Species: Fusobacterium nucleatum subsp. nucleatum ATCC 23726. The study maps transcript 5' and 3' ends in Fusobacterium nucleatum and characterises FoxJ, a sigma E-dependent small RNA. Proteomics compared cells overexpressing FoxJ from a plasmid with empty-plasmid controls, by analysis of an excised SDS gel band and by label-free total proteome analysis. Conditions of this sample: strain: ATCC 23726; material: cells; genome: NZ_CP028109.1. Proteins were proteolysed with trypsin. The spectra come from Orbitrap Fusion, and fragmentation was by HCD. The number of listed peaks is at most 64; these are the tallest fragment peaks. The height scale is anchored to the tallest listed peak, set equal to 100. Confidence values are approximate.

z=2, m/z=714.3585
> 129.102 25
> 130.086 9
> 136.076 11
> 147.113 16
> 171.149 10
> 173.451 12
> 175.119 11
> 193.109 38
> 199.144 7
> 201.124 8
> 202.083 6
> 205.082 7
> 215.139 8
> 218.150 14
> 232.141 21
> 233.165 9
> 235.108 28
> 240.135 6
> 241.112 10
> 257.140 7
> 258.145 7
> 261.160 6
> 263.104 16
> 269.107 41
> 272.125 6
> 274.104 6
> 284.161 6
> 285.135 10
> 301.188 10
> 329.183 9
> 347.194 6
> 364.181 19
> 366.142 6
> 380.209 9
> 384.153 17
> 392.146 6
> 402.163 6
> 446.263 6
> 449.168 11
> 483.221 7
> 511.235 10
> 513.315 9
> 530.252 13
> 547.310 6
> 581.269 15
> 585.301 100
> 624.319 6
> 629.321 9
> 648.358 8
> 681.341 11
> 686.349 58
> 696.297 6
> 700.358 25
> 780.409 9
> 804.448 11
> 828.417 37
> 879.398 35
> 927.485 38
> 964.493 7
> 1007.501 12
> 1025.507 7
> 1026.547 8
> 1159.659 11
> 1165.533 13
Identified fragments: y2 205.082 | b2 199.144 | b10 1025.507 | b10-H2O 1007.501 | a2 171.149
ID: VVMGEHIGTTVVAD (0.55) / DFYNRRGELEK as its M+1 isotope (0.10)
Another sequence also explains some of the peaks.
Observed mass: 1426.702 Da
Likely interfering peptide: HMLELGVTTVEAK, charge 2, m/z 714.38; its peaks: y1 147.113 | y2 218.150 | b2 269.107 | y3 347.194 | y4 446.263 | b4 511.235 | y5 547.310 | b5 624.319 | y6 648.358 | b6 681.341 | b7 780.409 | y8 804.448 | y11 1159.659